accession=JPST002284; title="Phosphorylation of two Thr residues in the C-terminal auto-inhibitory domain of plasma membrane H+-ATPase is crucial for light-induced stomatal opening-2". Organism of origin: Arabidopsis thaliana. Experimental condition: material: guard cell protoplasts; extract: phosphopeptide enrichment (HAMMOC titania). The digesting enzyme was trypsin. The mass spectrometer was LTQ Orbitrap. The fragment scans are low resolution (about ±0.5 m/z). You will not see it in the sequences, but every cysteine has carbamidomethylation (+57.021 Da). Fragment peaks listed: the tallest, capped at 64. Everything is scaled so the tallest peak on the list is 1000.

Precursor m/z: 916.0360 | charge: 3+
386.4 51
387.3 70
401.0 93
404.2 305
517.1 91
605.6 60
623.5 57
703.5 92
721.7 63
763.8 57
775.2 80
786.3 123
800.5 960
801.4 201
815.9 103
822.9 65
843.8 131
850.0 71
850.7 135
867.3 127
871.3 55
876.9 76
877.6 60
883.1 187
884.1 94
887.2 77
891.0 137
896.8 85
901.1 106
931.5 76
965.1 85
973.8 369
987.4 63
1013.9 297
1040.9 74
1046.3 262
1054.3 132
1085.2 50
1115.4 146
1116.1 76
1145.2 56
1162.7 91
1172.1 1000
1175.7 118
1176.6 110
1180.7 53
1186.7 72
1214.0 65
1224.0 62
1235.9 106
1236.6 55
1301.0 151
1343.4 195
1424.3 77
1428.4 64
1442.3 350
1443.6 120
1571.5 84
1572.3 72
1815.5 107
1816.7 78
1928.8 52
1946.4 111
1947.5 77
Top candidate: NSS[+79.9663]VEEETEEEVEEDMPWIQEK
How sure: 40%
Other candidates: NSSVEEET[+79.9663]EEEVEEDMPWIQEK, 40%; NS[+79.9663]SVEEETEEEVEEDMPWIQEK, 20%
Same sequence; the site is what is uncertain.
Ion assignments for the leading candidate: [(1172.1, "b19++"), (800.5, "y6"), (973.8, "b16++"), (1442.3, "b12"), (404.2, "y3"), (1046.3, "y8"), (801.4, "y6 M+1"), (1343.4, "b11"), (1301.0, "b21++"), (1115.4, "b18++"), (850.7, "b14++"), (786.3, "b13++"), (1175.7, "y9"), (1946.4, "b16"), (1176.6, "y9 M+1"), (1815.5, "b15"), (1235.9, "b20++"), (401.0, "y6++"), (703.5, "y5"), (1162.7, "b19-H2O++"), (517.1, "y4"), (965.1, "b16-H2O++ or b16-NH3++"), (1571.5, "b13"), (1816.7, "b15 M+1"), (1947.5, "b16 M+1"), (931.5, "y7"), (1572.3, "b13 M+1"), (721.7, "b12++"), (987.4, "b9-H3PO4"), (1224.0, "y20-H3PO4++"), (623.5, "b11-H3PO4++"), (1085.2, "b9")]